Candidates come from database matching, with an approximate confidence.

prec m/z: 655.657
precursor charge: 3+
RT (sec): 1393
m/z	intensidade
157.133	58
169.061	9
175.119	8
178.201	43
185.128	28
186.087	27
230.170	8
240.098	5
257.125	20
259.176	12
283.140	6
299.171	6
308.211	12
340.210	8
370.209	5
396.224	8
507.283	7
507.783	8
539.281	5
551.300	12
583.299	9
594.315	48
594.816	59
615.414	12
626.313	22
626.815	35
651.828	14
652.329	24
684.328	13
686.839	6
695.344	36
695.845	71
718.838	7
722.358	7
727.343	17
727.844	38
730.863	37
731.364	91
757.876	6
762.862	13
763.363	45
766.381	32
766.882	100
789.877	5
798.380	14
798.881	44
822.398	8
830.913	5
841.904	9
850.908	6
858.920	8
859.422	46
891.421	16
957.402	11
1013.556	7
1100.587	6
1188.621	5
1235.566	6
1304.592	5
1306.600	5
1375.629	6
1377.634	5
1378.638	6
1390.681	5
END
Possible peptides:
1) ALGQAASDSSGPEDM[Oxidation]K[TMT6plex]R: good
Formula: C76[13C]4H134N23[15N]O31S
Share of listed intensity explained: 36%
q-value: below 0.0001
Precursor neutral mass: 1963.949 Da
Order not shown by the fragments: A1-L2, G3-Q4, S7-D8, G11-D14, M15-K16
Annotated peaks: 594.82 -> y9-CH4SO²⁺ 13C; 157.13 -> a2; 594.32 -> y9-CH4SO²⁺; 730.86 -> y12-CH4SO²⁺; 695.34 -> y11-CH4SO²⁺; 766.38 -> y13-CH4SO²⁺; 185.13 -> b2; 626.31 -> y9²⁺; 727.34 -> y11²⁺; 798.38 -> y13²⁺; 762.86 -> y12²⁺; 308.21 -> y3-CH4SO²⁺; 615.41 -> y3-CH4SO; 507.78 -> y7-CH4SO²⁺ 13C; 175.12 -> y1; 340.21 -> y3²⁺; 230.17 -> whole tag; 507.28 -> y7-CH4SO²⁺; 1013.56 -> y7-CH4SO; 1100.59 -> y8-CH4SO; 539.28 -> y7²⁺; 370.21 -> b4

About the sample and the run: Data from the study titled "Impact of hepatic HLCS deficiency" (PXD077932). The sample analysed here came from Mus musculus. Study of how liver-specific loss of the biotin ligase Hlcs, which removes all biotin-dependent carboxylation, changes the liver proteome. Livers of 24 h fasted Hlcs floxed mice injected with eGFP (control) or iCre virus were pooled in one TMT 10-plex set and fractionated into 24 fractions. Sample conditions: run type: fraction series; material: liver; genotype: Hlcs floxed; time: 24 h fasted; tmt mix: eGFP-injected control and iCre-injected Hlcs liver knockout; fraction: 14. Protein digestion was performed with trypsin. Recorded with HCD fragmentation (instrument: Orbitrap Fusion Lumos).